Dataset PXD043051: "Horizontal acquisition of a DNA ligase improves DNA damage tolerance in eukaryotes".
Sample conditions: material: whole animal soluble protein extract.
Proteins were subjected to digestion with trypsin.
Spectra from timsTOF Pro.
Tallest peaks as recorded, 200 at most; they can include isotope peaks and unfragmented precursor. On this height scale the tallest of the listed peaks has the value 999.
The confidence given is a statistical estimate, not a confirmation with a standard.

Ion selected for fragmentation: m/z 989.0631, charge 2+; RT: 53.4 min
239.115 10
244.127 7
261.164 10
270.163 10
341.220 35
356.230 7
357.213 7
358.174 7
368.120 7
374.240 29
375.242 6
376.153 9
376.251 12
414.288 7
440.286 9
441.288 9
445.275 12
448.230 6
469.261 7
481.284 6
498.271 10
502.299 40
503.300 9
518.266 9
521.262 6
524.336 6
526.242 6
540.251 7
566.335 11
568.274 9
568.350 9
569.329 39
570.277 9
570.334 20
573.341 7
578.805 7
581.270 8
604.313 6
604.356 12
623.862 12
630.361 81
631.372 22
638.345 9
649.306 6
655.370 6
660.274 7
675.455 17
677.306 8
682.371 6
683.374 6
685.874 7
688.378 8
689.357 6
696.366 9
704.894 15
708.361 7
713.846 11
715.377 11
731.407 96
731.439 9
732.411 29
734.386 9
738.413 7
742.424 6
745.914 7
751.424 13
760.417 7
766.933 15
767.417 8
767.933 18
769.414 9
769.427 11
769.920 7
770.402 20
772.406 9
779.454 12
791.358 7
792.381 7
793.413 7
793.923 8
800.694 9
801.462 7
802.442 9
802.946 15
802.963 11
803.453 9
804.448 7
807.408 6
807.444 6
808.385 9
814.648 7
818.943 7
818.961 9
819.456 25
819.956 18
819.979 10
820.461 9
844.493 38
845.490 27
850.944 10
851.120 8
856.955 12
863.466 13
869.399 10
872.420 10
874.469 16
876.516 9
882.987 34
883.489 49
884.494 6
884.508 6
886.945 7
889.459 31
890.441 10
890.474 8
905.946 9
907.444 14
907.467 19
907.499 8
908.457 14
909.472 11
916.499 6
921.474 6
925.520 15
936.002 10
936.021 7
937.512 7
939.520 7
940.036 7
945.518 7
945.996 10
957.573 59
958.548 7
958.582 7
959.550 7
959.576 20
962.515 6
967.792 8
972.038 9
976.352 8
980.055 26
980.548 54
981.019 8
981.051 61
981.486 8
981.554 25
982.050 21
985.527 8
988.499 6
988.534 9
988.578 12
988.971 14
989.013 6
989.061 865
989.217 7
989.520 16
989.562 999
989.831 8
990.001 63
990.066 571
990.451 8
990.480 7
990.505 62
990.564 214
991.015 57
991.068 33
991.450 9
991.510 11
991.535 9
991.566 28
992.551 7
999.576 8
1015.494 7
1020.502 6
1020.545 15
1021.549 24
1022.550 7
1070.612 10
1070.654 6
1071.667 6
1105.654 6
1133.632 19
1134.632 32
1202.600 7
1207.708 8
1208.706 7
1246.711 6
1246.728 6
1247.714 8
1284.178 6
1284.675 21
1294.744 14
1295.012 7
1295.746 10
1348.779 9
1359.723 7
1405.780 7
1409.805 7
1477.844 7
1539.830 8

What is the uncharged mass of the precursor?
Multiplying (m/z − 1.00728) by 2 gives a neutral mass of 1976.112 Da.

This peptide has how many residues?
Peptide length = 19 residues.

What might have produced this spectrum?
1. VIQVENSHIILTGAGALNK 0.99

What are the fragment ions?
y2-NH3 244.127
b3 341.220
y3-H2O 356.230
y3-NH3 357.213
y3 374.240
y3 isotope 375.242
b4 440.286
y4 445.275
y5 502.299
y5 isotope 503.300
b5 569.329
b5 isotope 570.334
y6 573.341
y12^2 604.356
b11^2 623.862
y7 630.361
y14^2 704.894
y8 731.407
y8 isotope 732.411
b14^2 738.413
y15-H2O^2 760.417
b15^2 766.933
y15^2 769.414
y15^2 isotope 769.920
b7 770.402
b16^2 802.442
b16^2 isotope 802.946
b16^2 2nd isotope 803.453
y16^2 818.961
y9 844.493
y9 isotope 845.490
y17-NH3^2 874.469
y17^2 882.987
y17^2 isotope 883.489
b8-H2O 889.459
b8-NH3 890.441
b8 907.467
b18-NH3^2 907.499
y18^2 939.520
y10 957.573
y10 isotope 958.582
p-H2O^2 980.055
p-NH3^2 980.548
p-NH3^2 isotope 981.051
p-NH3^2 2nd isotope 981.554
p-NH3^2 3rd isotope 982.050
p^2 989.061
p^2 isotope 989.562
p^2 2nd isotope 990.066
a9 992.551
b9 1020.545
y11 1070.654
y11 isotope 1071.667
b10 1133.632
y12 1207.708
y12 isotope 1208.706
b11 1246.711
b11 isotope 1247.714
y13 1294.744
y13 isotope 1295.746

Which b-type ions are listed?
b3, b4, b5, b7, b8, b9, b10, b11, b14, b15 and b16.

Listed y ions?
y3, y4, y5, y6, y7, y8, y9, y10, y11, y12, y13, y14, y15, y16, y17 and y18.

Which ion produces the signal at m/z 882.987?
The identity of the m/z 882.987 peak is y17^2: the last 17 residues (QVENSHIILTGAGALNK), charge 2+.